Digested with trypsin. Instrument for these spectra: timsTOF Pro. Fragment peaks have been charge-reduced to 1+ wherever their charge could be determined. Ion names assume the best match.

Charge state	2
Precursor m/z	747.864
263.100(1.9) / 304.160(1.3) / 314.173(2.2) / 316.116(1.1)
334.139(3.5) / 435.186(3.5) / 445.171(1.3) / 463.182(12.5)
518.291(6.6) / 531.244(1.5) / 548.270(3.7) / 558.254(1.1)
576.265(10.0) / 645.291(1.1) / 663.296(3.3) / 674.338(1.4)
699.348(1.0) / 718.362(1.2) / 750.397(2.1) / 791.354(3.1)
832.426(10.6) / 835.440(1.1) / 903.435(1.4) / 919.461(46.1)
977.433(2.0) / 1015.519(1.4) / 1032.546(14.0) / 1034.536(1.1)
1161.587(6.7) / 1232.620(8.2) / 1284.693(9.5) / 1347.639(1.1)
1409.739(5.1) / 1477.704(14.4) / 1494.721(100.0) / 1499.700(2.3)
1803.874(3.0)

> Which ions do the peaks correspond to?
304.160 y2, 518.291 y3, 832.426 y5, 919.461 y6, 1032.546 y7, 1161.587 y8, 1232.620 y9, 1347.639 y10, 263.100 b2, 334.139 b3, 463.182 b4, 576.265 b5, 663.296 b6, 791.354 b7, 977.433 b8, 1015.519 y7-NH3, 445.171 b4-H2O, 558.254 b5-H2O, 645.291 b6-H2O, 435.186 a4, 548.270 a5, 1494.721 precursor, 314.173 internal-AEI

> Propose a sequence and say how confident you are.
1. FDAEISQWK(hib)ER (90%)

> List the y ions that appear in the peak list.
y2, y3, y5, y6, y7, y8, y9 and y10.

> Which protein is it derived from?
E3 SUMO-protein ligase RanBP2 (Ranbp2, Q9ERU9), residues 1882 to 1892.

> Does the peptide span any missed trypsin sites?
Count: 0.

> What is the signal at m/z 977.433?
The ion observed at m/z 977.433 is b8. It represents the first 8 residues (FDAEISQW), charge 1+.